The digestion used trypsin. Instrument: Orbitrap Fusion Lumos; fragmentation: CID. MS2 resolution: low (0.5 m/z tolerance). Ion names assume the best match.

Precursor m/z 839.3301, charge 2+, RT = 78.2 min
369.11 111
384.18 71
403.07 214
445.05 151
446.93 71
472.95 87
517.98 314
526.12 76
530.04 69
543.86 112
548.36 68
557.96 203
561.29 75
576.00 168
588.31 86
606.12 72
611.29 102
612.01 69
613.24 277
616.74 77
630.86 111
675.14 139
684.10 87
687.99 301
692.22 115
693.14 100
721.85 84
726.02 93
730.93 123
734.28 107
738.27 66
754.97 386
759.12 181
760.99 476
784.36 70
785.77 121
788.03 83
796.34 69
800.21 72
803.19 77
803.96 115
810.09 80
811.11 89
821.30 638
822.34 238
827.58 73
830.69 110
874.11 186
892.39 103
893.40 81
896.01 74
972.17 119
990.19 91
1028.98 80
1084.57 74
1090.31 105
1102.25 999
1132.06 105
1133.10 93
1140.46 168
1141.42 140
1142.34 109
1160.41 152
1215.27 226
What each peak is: y2 +C[Nethylmaleimide]R 403.07, y3 +D 517.98, y5 +GI 687.99, y6 +A 759.12, y7 +D 874.11, y8 +C[Nethylmaleimide] 1102.25, y9 +I 1215.27, b5 576.00, b6 +C[Nethylmaleimide] 803.96, b8 +DA 990.19, b5-H2O 557.96, b8-H2O 972.17
Likeliest peptide: ESDMIC[Nethylmaleimide]DAGIDC[Nethylmaleimide]R (prob. 99%)
PTMs: N-ethylmaleimide on C6 and N-ethylmaleimide on C12
Calculated monoisotopic mass: 1676.6480 Da
Precursor error: -1.4 ppm
Bond coverage: 7 of 12
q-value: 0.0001
Neutral mass: 1676.646 Da